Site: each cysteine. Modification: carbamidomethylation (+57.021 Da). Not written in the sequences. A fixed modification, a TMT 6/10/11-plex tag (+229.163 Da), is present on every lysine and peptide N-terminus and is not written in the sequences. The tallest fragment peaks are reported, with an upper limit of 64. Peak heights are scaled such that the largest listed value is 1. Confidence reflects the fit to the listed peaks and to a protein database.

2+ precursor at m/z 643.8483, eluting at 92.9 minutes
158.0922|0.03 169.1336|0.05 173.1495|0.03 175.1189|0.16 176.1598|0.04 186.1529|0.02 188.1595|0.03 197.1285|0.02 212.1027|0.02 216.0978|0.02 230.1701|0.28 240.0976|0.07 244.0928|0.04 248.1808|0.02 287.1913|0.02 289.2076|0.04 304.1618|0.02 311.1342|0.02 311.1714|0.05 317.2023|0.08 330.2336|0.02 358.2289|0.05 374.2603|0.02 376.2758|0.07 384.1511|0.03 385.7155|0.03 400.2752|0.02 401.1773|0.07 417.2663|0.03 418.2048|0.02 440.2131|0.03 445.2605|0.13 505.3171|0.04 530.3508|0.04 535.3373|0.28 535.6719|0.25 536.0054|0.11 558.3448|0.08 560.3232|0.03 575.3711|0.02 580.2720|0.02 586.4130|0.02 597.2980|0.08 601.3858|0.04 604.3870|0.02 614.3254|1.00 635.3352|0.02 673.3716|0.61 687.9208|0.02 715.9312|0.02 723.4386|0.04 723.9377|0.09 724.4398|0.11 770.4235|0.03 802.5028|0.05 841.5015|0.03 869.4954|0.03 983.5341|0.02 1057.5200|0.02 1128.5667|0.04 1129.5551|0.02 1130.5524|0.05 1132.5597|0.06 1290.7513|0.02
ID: SQLDPVNER
Posterior probability: 0.99
Elemental formula: C51[13C]4H92N15[15N]O19
Cleavages seen: 8 of 8
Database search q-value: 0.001
Protein's organism: Homo sapiens
Neutral mass: 1285.682 Da
Fragment annotation:
y1-NH3: 158.0922
int PV-CO: 169.1336
y1: 175.1189
int PV: 197.1285
int NE-CO: 216.0978
cleaved tag: 230.1701
int NE: 244.0928
a1: 289.2076
y2: 304.1618
int PVN: 311.1714
b1: 317.2023
y3-NH3: 401.1773
a2: 417.2663
y3: 418.2048
int PVNE: 440.2131
b2: 445.2605
a3: 530.3508
b3: 558.3448
y5-NH3: 597.2980
y5: 614.3254
parent-NH3^2: 635.3352
b4: 673.3716
b5: 770.4235
a6: 841.5015
b6: 869.4954
b7: 983.5341

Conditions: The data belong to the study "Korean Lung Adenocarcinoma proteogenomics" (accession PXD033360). This sample is of Homo sapiens origin. Sample conditions: material: lung tissue; clinical group: never-smoker lung adenocarcinoma without EGFR or ALK alteration; extract: tryptic peptides, high-pH reversed-phase fraction, global proteome; fraction: 10. The proteins were cleaved with trypsin. Instrument = Q Exactive; fragmentation = HCD.